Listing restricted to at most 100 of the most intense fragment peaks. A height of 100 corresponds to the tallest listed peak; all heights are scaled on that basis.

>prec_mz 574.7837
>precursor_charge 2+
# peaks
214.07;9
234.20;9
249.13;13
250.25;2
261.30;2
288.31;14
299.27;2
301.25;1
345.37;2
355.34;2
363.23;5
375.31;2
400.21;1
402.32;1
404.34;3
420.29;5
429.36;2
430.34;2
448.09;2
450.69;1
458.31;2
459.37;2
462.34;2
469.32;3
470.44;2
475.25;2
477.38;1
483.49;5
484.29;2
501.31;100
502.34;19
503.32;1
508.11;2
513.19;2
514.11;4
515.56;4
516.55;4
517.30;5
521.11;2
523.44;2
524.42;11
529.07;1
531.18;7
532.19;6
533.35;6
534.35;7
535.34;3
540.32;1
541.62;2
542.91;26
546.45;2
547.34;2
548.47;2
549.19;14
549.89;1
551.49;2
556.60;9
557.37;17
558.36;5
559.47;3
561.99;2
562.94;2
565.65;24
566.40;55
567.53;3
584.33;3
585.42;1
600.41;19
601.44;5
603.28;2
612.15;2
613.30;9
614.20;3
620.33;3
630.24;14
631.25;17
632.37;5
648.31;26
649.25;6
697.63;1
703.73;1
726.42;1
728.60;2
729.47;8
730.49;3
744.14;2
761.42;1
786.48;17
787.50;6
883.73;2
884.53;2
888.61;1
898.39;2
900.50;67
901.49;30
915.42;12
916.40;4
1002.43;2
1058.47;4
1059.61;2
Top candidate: TM[Oxidation]NGEVPGLSK
Estimated probability: 99%
Mods: oxidation on M2 | Calculated mass: 1147.5543 Da | Error: -1.3 ppm | Bond coverage: 9 of 10 | Observed mass: 1147.553 Da | Residues the ladder does not order: G8-L9
Fragment matches:
  501.31 y5
  900.50 y9
  901.49 y9 iso1
  648.31 b6
  565.65 precursor-H2O^2
  600.41 y6
  502.34 y5 iso1
  786.48 y8
  631.25 b6-NH3
  630.24 b6-H2O
  549.19 b5
  249.13 b2
  915.42 b9
  524.42 y10^2
  234.20 y2
  729.47 y7
  531.18 b5-H2O
  787.50 y8 iso1
  649.25 b6 iso1
  601.44 y6 iso1
  420.29 b4
  632.37 b6-NH3 iso1
  363.23 b3
  916.40 b9 iso1
  620.33 a6
  404.34 y4
  730.49 y7 iso1
  1002.43 b10

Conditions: Species in the dataset: Bathymodiolus thermophilus and Bathymodiolus azoricus. Sample details: material: gill tissue. Enzymatic digestion was performed using trypsin. Low-resolution MS/MS; allow 0.5 m/z on fragment masses.